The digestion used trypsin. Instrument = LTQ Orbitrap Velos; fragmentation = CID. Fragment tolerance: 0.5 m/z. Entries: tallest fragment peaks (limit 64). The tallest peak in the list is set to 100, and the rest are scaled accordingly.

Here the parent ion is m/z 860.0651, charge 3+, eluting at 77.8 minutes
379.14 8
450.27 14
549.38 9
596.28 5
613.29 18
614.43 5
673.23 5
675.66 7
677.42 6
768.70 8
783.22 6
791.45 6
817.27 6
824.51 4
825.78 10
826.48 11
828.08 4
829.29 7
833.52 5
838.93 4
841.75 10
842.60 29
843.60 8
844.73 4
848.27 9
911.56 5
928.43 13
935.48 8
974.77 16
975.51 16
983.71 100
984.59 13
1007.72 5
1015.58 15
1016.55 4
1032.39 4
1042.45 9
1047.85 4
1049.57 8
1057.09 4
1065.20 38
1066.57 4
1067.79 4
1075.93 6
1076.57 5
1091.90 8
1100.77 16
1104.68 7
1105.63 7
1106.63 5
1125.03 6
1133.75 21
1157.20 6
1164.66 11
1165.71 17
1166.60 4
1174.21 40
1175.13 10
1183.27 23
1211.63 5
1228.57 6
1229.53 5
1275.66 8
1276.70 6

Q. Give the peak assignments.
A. [(379.14, "y3 +FGR"), (450.27, "y4 +A"), (549.38, "y5 +V"), (677.42, "y6 +Q"), (791.45, "y7 +N"), (935.48, "y9 +GS"), (1049.57, "y10 +N"), (1164.66, "y11 +D"), (825.78, "y14^2+ +NWW"), (983.71, "y17^2+ +PFA"), (1075.93, "y19^2+ +GQ"), (1133.75, "y20^2+ +D"), (1183.27, "y21^2+ +V"), (613.29, "b6"), (928.43, "b9 +PFA"), (1042.45, "b10 +N"), (1228.57, "b11 +W"), (1015.58, "b18^2+"), (1065.20, "b19^2+ +V"), (1100.77, "b20^2+ +A"), (1174.21, "b21^2+ +F"), (596.28, "b6-NH3"), (614.43, "b6 13C"), (1229.53, "b11 13C")]

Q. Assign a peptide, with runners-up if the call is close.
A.
1. NVVDGQPFANWWDNGSNQVAFGR (confidence 99%)

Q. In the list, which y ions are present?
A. y3, y4, y5, y6, y7, y9, y10, y11, y14, y17, y19, y20 and y21.

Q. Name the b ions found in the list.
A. b6, b9, b10, b11, b18, b19, b20 and b21.

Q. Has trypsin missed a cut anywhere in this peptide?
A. Missed sites: 0.